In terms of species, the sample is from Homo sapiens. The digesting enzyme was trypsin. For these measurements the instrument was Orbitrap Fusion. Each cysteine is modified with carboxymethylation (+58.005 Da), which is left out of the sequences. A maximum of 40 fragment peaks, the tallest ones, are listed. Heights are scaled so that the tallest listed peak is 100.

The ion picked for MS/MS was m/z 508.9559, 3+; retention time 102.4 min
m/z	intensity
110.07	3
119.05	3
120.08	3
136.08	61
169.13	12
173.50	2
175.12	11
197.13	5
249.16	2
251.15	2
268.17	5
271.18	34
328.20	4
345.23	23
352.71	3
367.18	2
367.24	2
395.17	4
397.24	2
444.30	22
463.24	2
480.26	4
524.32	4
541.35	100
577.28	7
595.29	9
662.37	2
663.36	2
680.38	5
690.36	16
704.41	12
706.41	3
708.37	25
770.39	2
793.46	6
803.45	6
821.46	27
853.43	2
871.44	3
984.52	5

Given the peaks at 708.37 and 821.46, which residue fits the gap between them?
A difference of 113.09 is observed; it matches leucine or isoleucine (L/I), residue mass 113.08.

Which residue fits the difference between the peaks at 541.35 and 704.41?
The residue matching the gap of 163.06 is tyrosine (Y), residue mass 163.06.

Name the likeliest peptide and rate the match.
GAEHLSLLYPVAVR
Match confidence: firm, 99%

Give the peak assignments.
- immonium H, 110.07
- immonium Y, 136.08
- internal PV-CO, 169.13
- y1, 175.12
- internal PV, 197.13
- internal HL, 251.15
- internal PVA, 268.17
- y5++, 271.18
- y3-NH3, 328.20
- y3, 345.23
- y6++, 352.71
- a4, 367.18
- internal PVAV, 367.24
- b4, 395.17
- y4, 444.30
- y5-NH3, 524.32
- y5, 541.35
- b6-H2O, 577.28
- b6, 595.29
- a7, 680.38
- b7-H2O, 690.36
- y6, 704.41
- b7, 708.37
- a8, 793.46
- b8-H2O, 803.45
- b8, 821.46
- b9, 984.52

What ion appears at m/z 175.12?
The annotation at m/z 175.12 is y1, which stands for the last residue (R), charge 1+.

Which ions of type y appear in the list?
y1, y3, y4, y5 and y6.

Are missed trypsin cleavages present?
The peptide contains none.